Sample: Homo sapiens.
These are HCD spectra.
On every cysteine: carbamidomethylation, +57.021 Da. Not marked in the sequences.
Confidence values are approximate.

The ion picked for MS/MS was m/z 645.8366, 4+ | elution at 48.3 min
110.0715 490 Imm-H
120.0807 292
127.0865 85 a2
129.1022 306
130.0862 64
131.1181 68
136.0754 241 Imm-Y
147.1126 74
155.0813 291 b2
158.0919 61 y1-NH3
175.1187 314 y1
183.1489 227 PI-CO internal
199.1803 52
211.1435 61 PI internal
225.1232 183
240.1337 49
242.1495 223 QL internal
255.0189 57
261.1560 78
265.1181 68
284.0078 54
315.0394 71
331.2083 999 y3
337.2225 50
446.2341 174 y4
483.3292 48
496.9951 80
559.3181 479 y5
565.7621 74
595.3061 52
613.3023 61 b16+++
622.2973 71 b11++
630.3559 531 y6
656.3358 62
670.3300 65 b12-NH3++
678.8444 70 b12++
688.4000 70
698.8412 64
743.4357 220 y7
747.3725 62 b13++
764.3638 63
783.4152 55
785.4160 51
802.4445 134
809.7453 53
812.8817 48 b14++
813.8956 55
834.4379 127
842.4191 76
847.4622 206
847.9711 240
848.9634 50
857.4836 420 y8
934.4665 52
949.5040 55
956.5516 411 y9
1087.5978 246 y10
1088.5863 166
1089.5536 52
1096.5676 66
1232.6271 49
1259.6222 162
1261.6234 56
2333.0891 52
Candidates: {"PGPIYMRENGQLHMVNLALDGVR": "very high"}
Mods: none | From protein: Leucine-rich repeat-containing protein 42 (LRRC42, Q9Y546) | Location: 13-35 | Precursor neutral mass: 2579.317 Da | Residues the ladder does not order: P1-G2, P3-Q11, G21-V22